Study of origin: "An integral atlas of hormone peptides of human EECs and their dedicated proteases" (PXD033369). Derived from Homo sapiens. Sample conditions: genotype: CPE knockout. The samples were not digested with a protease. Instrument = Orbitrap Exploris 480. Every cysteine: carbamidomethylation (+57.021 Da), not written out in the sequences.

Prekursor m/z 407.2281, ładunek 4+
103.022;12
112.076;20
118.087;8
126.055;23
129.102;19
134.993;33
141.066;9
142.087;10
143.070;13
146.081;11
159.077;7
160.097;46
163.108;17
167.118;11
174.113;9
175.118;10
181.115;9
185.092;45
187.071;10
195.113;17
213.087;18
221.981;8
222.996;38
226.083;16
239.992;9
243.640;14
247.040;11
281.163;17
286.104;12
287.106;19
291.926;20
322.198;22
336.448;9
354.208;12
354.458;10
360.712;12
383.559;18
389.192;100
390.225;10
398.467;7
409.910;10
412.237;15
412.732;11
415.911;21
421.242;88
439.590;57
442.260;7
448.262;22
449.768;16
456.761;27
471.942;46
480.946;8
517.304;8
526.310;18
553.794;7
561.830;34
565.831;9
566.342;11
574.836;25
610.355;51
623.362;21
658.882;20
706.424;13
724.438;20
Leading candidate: ADPPPPPLPAERGRR [99%]
PTMs: none | Precursor mass error: +2.2 ppm | Backbone bonds with an ion: 7 of 14 | Protein's organism: Homo sapiens
Fragment annotation:
ion	m/z
y1+	175.118
y7++	421.242
y7+++	281.163
y9++	526.310
y10++	574.836
y10+++	383.559
y11++	623.362
y11+++	415.911
y12+++	448.262
y12++++	336.448
y13++++	360.712
b2+	187.071
y7-H2O++	412.237
y7-NH3++	412.732
y9-H2O++	517.304
y10-H2O++	565.831
a2+	159.077